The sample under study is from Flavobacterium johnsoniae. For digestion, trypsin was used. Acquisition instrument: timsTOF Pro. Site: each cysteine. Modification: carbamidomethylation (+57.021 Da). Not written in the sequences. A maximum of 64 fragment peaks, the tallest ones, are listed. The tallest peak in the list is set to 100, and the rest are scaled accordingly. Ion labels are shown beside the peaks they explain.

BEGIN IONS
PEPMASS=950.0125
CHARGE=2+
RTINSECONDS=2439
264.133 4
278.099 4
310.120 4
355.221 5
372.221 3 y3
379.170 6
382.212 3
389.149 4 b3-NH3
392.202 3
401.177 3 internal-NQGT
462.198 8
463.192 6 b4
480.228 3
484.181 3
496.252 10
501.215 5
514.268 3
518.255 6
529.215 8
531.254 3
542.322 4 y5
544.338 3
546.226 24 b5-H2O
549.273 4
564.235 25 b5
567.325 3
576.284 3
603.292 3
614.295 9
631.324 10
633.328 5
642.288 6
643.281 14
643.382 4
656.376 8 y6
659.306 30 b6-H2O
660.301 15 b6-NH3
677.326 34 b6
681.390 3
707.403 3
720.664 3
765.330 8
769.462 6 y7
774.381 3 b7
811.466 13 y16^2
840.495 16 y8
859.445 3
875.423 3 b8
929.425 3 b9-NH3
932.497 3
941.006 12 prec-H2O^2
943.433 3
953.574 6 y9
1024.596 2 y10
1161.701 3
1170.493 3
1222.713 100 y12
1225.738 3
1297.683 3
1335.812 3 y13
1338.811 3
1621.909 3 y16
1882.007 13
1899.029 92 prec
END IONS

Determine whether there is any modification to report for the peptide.
Modifications to report: none.

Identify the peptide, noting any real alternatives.
YNQGTIPTAIAINAVQPK (confident, 99%)

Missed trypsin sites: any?
Missed cleavages: none.

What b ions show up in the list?
b4, b5, b6, b7 and b8.

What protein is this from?
DUF4292 domain-containing protein (SAMN05444388_101880, A0A1M5HJ96), residues 208 to 225.